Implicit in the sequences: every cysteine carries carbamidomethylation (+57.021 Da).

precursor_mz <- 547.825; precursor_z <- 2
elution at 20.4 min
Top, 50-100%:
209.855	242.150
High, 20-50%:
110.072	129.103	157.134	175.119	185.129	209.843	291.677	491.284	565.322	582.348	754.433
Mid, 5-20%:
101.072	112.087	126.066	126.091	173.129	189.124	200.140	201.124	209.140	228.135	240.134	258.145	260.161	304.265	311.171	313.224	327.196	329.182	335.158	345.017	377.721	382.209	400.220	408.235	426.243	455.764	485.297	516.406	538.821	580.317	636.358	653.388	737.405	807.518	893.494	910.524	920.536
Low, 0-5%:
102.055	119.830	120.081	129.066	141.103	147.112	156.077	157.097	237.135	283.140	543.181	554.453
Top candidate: IAGVTAPPGRR (confident, 99%)
Molecular formula: C47H83N17O13
Monoisotopic mass: 1093.6356 Da
Intensity explained: 60%
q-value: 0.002
Measured neutral mass: 1093.635 Da
Cleavage: one end was not made by the enzyme
Order not fixed by the main ion series: P8-R10
Peak annotations:
175.119: y1 +R
485.297: y4 +PGR
582.348: y5 +P
291.677: y5++
653.388: y6 +A
327.196: y6++
754.433: y7 +T
377.721: y7++
910.524: y9 +GV
455.764: y9++
491.284: y10++ +A
185.129: b2 +IA
242.150: b3 +G
920.536: b10
565.322: y5-NH3
636.358: y6-NH3
737.405: y7-NH3
893.494: y9-NH3
157.134: a2
538.821: precursor-H2O++
101.072: internal-AG-CO
129.066: internal-AG
129.103: internal-GV-CO
157.097: internal-GV
173.129: internal-VT-CO
201.124: internal-VT
228.135: internal-AGV
240.134: internal-GVT-H2O
258.145: internal-GVT
329.182: internal-AGVT
408.235: internal-PPGR
112.087: R-NH3 immonium

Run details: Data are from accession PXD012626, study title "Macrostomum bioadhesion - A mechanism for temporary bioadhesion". This sample is of Macrostomum lignano origin. Experimental condition: strain: DV1. Proteins were proteolysed with trypsin. Acquisition details: instrument Q Exactive, fragmentation HCD.